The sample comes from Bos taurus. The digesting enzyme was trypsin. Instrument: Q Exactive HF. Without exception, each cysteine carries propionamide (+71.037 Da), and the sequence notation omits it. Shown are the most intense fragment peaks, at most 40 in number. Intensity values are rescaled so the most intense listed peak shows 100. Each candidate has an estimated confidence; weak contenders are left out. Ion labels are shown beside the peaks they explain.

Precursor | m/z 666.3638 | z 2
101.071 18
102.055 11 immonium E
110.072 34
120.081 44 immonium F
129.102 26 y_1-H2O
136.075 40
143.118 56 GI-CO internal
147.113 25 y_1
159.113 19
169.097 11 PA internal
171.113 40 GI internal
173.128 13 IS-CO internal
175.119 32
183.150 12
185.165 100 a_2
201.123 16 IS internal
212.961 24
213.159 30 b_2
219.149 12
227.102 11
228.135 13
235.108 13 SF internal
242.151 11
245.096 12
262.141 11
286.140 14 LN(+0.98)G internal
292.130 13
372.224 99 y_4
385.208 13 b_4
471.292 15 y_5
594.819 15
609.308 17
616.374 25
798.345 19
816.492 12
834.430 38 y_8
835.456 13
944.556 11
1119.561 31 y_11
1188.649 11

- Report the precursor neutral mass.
  By the relation M = (m/z − 1.00728) × 2, M is 1330.713 Da.

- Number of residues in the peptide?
  Number of residues: 13.

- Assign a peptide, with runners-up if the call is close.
  VLN(+0.98)GISFEVPAGK (almost certain)

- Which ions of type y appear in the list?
  y1, y4, y5, y8 and y11.

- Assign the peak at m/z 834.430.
  m/z 834.430 is labelled y_8, which refers to the last 8 residues (SFEVPAGK), charge 1+.

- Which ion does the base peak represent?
  m/z 185.165: a_2, the first 2 residues (VL), charge 1+, minus CO.